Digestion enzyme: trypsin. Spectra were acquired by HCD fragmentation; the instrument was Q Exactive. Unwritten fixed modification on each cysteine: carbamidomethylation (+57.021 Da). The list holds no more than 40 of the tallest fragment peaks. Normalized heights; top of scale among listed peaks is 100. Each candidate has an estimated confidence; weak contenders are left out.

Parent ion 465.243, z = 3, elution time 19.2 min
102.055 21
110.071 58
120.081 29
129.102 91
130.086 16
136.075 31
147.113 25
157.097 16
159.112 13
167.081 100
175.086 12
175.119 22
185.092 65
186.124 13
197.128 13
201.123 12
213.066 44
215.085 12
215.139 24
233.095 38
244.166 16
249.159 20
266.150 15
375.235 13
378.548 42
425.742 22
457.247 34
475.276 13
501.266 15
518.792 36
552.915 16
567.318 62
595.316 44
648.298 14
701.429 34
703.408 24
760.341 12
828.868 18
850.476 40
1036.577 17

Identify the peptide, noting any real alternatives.
EMPSVFGKENKK
Estimated confidence: 99%
Other contenders: none

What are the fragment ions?
- 102.055: a1
- 120.081: immonium F
- 129.102: y1-H2O
- 130.086: y1-NH3
- 147.113: y1
- 233.095: a2
- 378.548: y10^3+
- 425.742: y7^2+
- 475.276: y8^2+
- 501.266: y4-NH3
- 518.792: y9^2+
- 567.318: y10^2+
- 703.408: y6
- 850.476: y7
- 1036.577: y9